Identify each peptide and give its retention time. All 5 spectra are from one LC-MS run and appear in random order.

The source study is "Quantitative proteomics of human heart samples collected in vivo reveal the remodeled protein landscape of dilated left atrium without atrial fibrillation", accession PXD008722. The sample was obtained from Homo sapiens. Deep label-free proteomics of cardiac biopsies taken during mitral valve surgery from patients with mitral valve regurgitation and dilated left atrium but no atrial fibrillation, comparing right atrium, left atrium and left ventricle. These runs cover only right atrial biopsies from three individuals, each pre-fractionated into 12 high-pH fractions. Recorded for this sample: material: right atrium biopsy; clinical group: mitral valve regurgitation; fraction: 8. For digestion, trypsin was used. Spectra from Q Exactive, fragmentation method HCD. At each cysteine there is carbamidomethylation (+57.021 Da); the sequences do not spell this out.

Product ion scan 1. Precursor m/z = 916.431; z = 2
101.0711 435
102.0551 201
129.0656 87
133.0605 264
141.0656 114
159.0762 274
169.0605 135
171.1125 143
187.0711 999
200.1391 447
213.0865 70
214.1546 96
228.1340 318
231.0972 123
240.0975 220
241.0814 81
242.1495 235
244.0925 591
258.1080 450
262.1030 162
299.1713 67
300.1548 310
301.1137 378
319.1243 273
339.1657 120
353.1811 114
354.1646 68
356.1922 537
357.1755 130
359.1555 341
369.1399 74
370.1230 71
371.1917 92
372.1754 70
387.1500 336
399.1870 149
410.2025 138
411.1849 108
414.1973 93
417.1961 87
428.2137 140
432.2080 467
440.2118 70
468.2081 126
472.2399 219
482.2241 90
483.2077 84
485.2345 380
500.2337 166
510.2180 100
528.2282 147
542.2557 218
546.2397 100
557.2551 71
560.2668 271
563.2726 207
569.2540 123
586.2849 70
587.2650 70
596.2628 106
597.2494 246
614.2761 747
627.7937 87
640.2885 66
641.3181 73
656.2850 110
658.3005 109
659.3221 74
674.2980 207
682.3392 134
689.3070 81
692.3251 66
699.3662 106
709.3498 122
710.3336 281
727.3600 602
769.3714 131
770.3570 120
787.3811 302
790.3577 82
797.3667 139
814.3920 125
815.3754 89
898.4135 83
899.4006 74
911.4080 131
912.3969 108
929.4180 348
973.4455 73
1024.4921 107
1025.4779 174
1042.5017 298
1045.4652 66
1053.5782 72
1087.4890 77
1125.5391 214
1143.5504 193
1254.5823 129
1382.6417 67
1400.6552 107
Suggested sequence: NLQEEISDLTEQLGEGG
Conf.: 99%
Competing matches: n/a
Peak identities: 187.0711: int(GE), 614.2761: b5+, 727.3600: b6+, 244.0925: y3-H2O+, 356.1922: b3+, 432.2080: y5+, 258.1080: int(QE), 200.1391: a2+, 101.0711: immonium Q, 485.2345: b4+, 301.1137: y4-H2O+, 929.4180: b8+, 359.1555: int(TEQ), 387.1500: int(QEE), 228.1340: b2+, 300.1548: int(LGE), 1042.5017: b9+, 710.3336: b6-NH3+, 159.0762: int(GE-CO), 319.1243: y4+, 560.2668: y6+, 133.0605: y2+, 597.2494: b5-NH3+, 242.1495: int(LQ), 240.0975: int(QE-H2O), 472.2399: int(LTEQ), 542.2557: y6-H2O+, 1125.5391: b10-H2O+, 102.0551: immonium E, 1143.5504: b10+, 1025.4779: b9-NH3+, 500.2337: int(LQEE), 262.1030: y3+, 171.1125: int(LG), 428.2137: int(EQLG), 797.3667: b7-NH3+, 169.0605: int(GE-H2O), 911.4080: b8-H2O+, 357.1755: int(LGEG), 1254.5823: b11-H2O+, 468.2081: b4-NH3+, 814.3920: b7+, 231.0972: int(TE), 709.3498: b6-H2O+, 339.1657: b3-NH3+, 353.1811: int(LQE-H2O), 912.3969: b8-NH3+, 1024.4921: b9-H2O+, 1400.6552: b12+, 699.3662: a6+, 596.2628: b5-H2O+, 214.1546: int(LQ-CO), 414.1973: y5-H2O+, 371.1917: int(LQE), 417.1961: int(SDLT), 790.3577: y8+, 689.3070: y7+, 1087.4890: y11-H2O+, 369.1399: int(QEE-H2O), 372.1754: int(EEI), 213.0865: int(TE-H2O), 586.2849: a5+, 354.1646: int(EEI-H2O), 1382.6417: b12-H2O+, 299.1713: int(QLG)
tR = 56.9 min

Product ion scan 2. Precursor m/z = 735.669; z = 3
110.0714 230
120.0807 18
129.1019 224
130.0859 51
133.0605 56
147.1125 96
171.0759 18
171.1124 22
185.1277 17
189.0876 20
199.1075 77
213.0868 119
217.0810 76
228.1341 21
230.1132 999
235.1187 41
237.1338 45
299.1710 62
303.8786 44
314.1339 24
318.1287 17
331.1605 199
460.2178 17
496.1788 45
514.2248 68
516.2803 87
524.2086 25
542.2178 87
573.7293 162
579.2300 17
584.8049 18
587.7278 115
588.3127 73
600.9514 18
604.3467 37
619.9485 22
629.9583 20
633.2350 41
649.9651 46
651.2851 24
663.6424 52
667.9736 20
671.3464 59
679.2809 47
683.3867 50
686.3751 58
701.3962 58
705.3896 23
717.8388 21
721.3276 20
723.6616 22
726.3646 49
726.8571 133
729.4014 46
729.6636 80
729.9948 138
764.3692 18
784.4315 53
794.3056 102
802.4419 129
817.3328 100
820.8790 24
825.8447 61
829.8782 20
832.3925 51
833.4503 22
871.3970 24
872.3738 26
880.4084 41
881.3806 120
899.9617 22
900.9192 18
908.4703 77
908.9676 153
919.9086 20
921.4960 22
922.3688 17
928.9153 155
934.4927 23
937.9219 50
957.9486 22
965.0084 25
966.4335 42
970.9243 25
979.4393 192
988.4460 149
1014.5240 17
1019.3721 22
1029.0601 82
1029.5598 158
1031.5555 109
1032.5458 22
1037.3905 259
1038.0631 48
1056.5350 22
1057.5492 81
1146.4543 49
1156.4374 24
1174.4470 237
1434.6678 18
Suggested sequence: TDTSHHDQDHPTFNKITPN
Conf.: 99%
Competing matches: n/a
Peak identities: 230.1132: y2+, 1037.3905: b9+, 1174.4470: b10+, 110.0714: immonium H, 331.1605: y3+, 979.4393: b17-H2O++, 928.9153: b16-H2O++, 988.4460: b17++, 729.9948: precursor-NH3+++, 881.3806: b15++, 213.0868: y2-NH3+, 587.7278: b10++, 1031.5555: y9+, 794.3056: b7+, 817.3328: b14++, 516.2803: y9++, 542.2178: b5+, 729.6636: precursor-H2O+++, 199.1075: int(PT), 217.0810: b2+, 588.3127: int(PTFNK), 514.2248: a5+, 701.3962: int(PTFNKI), 686.3751: y6+, 133.0605: y1+, 663.6424: y17+++, 832.3925: y14++, 937.9219: b16++, 1146.4543: a10+, 679.2809: b6+, 496.1788: int(HDQD), 235.1187: int(HP), 872.3738: b15-H2O++, 524.2086: b5-H2O+, 314.1339: y3-NH3+, 651.2851: a6+, 1156.4374: b10-H2O+, 934.4927: y8+, 171.1124: int(PT-CO), 833.4503: y7+, 1019.3721: b9-H2O+, 629.9583: y16+++, 189.0876: a2+, 900.9192: y15++, 120.0807: immonium F, 584.8049: y10++, 1014.5240: y9-NH3+, 460.2178: int(PTFN), 922.3688: b8+, 318.1287: b3+
tR = 17.7 min

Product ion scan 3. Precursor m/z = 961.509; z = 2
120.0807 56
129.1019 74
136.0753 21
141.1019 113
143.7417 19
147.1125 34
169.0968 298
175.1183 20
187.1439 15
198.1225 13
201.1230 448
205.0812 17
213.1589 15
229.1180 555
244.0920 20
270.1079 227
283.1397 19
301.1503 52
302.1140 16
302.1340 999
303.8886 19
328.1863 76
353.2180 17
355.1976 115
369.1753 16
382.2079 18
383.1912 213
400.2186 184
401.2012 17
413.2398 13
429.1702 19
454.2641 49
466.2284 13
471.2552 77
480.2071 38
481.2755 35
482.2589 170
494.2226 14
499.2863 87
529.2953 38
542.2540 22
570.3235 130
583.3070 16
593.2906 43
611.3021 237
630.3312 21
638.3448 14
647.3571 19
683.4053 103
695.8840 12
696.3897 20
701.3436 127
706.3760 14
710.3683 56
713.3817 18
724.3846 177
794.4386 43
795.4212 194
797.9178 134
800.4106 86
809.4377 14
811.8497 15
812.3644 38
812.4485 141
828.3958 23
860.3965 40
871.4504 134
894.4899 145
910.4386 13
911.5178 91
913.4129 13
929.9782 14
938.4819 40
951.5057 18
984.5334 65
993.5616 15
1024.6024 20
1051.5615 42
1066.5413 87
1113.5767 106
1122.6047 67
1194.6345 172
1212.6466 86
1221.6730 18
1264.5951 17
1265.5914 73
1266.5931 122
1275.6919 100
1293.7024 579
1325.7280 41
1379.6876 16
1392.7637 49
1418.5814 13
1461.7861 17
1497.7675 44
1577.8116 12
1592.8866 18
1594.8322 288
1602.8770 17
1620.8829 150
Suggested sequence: DIVPGDIVEIAVGDKVPAD
Conf.: 99%
Competing matches: n/a
Peak identities: 302.1340: y3+, 229.1180: b2+, 201.1230: a2+, 169.0968: int(PA), 1594.8322: y16+, 611.3021: int(PGDIVE), 270.1079: int(PGD), 383.1912: y4-H2O+, 400.2186: int(VGDK), 1194.6345: y12-H2O+, 482.2589: b5+, 1620.8829: b16+, 871.4504: y9+, 797.9178: y16++, 701.3436: y7+, 141.1019: int(PA-CO), 1113.5767: y11+, 1212.6466: y12+, 800.4106: y8+, 328.1863: b3+, 1122.6047: b11+, 984.5334: y10+, 710.3683: b7+, 301.1503: int(GDK), 454.2641: a5+, 1497.7675: y15+, 1051.5615: b10+, 1325.7280: y13+, 938.4819: b9+, 529.2953: y5+, 1221.6730: b12+, 1592.8866: a16+, 401.2012: y4+, 1602.8770: b16-H2O+, 205.0812: y2+, 369.1753: int(VPGD), 213.1589: int(IV), 809.4377: b8+, 413.2398: int(VEIA), 1577.8116: y16-NH3+
tR = 55.9 min

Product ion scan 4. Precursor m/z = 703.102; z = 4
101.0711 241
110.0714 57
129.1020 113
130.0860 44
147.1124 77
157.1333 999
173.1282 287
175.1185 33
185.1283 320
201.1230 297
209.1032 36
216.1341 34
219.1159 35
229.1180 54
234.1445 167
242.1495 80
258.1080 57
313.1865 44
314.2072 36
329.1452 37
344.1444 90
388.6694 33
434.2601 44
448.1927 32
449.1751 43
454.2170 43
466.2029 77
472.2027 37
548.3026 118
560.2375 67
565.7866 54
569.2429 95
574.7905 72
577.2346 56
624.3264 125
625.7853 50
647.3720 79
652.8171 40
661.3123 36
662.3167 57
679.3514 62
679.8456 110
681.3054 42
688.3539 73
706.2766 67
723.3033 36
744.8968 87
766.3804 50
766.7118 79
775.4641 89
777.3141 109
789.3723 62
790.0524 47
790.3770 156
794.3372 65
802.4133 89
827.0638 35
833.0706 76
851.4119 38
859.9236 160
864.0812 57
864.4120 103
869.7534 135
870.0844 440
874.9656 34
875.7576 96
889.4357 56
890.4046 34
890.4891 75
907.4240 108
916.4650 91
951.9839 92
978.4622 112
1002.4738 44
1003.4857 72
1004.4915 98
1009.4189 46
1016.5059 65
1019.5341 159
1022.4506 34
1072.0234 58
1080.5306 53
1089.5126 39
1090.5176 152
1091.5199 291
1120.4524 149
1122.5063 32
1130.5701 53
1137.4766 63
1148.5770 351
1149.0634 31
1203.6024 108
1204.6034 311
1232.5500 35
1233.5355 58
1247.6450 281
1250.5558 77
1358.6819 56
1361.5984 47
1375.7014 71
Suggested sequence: ALQEAHQQ(deam)ALDDLQVEEDKVNSLSK
Conf.: 85%
Competing matches: ALQEAHQ(deam)QALDDLQVEEDKVNSLSK (15%)
Peak identities under the best match: 157.1333: a2+, 1148.5770: y10+, 185.1283: b2+, 201.1230: int(SL), 173.1282: int(SL-CO), 1247.6450: y11+, 101.0711: immonium Q, 234.1445: y2+, 859.9236: y15++, 1019.5341: y9+, 624.3264: y11++, 548.3026: y5+, 129.1020: y1-H2O+, 978.4622: b9+, 679.8456: y12-NH3++, 907.4240: b8+, 875.7576: y23+++, 951.9839: y17++, 916.4650: y16++, 344.1444: int(LDD), 802.4133: y14++, 775.4641: y7+, 744.8968: y13++, 242.1495: int(LQ), 647.3720: y6+, 766.7118: y20+++ iso1, 147.1124: y1+, 466.2029: int(QEAH), 833.0706: y22+++, 890.4891: y8+, 688.3539: y12++, 574.7905: y10++, 1375.7014: y12+, 1016.5059: y18++, 679.3514: y12-H2O++, 1072.0234: y19-NH3++, 258.1080: int(QE), 110.0714: immonium H, 1358.6819: y12-NH3+, 229.1180: int(LD), 565.7866: y10-H2O++, 1080.5306: y19++, 1130.5701: y10-H2O+, 766.3804: y20+++, 790.0524: y21+++, 130.0860: y1-NH3+, 434.2601: y4+, 313.1865: b3+, 454.2170: b8++, 851.4119: y15-NH3++, 329.1452: int(QEA), 472.2027: int(DDLQ), 209.1032: int(AH), 890.4046: b8-NH3+, 216.1341: y2-H2O+, 1149.0634: y20++
tR = 44.4 min

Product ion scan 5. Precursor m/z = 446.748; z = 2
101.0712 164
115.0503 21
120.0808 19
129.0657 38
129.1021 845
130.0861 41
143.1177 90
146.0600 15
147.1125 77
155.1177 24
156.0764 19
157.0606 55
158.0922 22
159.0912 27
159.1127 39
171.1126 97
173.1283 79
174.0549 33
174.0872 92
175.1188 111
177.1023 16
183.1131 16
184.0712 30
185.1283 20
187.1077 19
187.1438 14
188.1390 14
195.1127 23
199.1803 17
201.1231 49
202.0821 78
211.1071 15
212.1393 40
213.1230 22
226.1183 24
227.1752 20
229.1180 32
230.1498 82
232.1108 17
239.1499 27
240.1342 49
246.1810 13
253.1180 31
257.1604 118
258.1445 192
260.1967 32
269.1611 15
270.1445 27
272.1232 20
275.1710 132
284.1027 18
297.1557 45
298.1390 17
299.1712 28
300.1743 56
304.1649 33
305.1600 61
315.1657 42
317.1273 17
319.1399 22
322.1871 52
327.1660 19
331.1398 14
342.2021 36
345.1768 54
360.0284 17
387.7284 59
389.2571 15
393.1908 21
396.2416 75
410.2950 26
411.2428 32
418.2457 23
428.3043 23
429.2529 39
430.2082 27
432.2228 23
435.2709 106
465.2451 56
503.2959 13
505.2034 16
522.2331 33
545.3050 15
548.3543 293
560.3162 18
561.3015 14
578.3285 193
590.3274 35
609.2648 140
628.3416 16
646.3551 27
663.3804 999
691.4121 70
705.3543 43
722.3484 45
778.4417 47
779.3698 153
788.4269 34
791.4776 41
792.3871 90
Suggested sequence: NSILW(kyn)QK
Conf.: 90%
Competing matches: n/a
Peak identities: 129.1021: y1-H2O+, 578.3285: y4+, 258.1445: y2-NH3+, 101.0712: immonium Q, 275.1710: y2+, 257.1604: y2-H2O+, 174.0872: a2+, 202.0821: b2+, 147.1125: y1+, 691.4121: y5+, 465.2451: y3+, 778.4417: y6+, 297.1557: b3-H2O+, 315.1657: b3+, 130.0861: y1-NH3+, 184.0712: b2-H2O+, 159.0912: immonium W, 560.3162: y4-H2O+, 298.1390: b3-NH3+, 561.3015: y4-NH3+
tR = 24.7 min